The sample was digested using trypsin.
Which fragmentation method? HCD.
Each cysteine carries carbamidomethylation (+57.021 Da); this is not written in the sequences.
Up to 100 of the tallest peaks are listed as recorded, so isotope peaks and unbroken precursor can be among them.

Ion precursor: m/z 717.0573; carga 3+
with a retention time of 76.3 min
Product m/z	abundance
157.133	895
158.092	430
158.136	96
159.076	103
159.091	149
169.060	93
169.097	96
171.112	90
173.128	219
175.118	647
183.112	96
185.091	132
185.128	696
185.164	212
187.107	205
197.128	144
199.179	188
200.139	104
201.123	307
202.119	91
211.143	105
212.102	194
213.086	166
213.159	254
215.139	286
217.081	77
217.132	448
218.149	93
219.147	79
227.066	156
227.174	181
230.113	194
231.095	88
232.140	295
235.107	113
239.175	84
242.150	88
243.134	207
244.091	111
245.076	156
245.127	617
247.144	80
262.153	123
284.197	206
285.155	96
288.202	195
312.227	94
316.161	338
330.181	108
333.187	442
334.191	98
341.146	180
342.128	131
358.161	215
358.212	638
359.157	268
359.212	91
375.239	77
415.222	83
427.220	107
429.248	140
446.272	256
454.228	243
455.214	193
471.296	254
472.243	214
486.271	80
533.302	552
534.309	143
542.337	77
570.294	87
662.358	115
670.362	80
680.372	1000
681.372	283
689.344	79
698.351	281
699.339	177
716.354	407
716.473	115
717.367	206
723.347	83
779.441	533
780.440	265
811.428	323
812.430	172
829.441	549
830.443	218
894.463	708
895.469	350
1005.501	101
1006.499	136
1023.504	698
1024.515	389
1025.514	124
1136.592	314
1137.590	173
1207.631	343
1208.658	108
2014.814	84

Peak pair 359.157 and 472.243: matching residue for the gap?
Observed difference: 113.086. Matching residue: leucine or isoleucine (L/I). Residue mass: 113.084.

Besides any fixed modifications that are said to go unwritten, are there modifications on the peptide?
Negative.

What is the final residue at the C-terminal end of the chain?
Arginine, R.

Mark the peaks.
- y6, 680.372
- int LA-CO, 157.133
- y8, 894.463
- y9, 1023.504
- int LA, 185.128
- y1, 175.118
- int LPF, 358.212
- int PF, 245.127
- y5, 533.302
- b7, 829.441
- y7, 779.441
- int PF-CO, 217.132
- y3, 333.187
- y1-NH3, 158.092
- y9 13C, 1024.515
- y8 13C, 895.469
- y11, 1207.631
- y3-NH3, 316.161
- b7-H2O, 811.428
- y10, 1136.592
- int SI, 201.123
- y2, 232.140
- int IT, 215.139
- y6 13C, 681.372
- b6-H2O, 698.351
- b3, 359.157
- y7 13C, 780.440
- y4, 446.272
- int LPFL, 471.296
- b4-H2O, 454.228
- int SI-CO, 173.128
- b7 13C, 830.443
- int IED, 358.161
- b4, 472.243
- int EL, 243.134
- b2-H2O, 212.102
- b2, 230.113
- b4-NH3, 455.214
- int LL-CO, 199.179
- int LL, 227.174
- b3-H2O, 341.146
- b6-NH3, 699.339
- y10 13C, 1137.590
- b7-H2O 13C, 812.430
- b2-NH3, 213.086
- int ED-H2O, 227.066
- int ED, 245.076
- int IT-H2O, 197.128
- y5 13C, 534.309
- y4-NH3, 429.248
- b3-NH3, 342.128
- y9 13C2, 1025.514
- y6-H2O, 662.358
- int FS, 235.107
- int LP, 211.143
- int TG, 159.076
- y9-H2O, 1005.501
- y3 13C, 334.191
- int LA-CO 13C, 158.136
- int SI-H2O, 183.112
- int LPF 13C, 359.212
- a2, 202.119
- int TE, 231.095
- int VF, 247.144
- int VF-CO, 219.147
- int ED-CO, 217.081

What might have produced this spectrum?
1. QTELPFLLAIEDVFSITGR (very strong, 99%)

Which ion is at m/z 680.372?
m/z 680.372 is due to y6, that is, the last 6 residues (FSITGR), charge 1+.

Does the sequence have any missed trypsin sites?
No.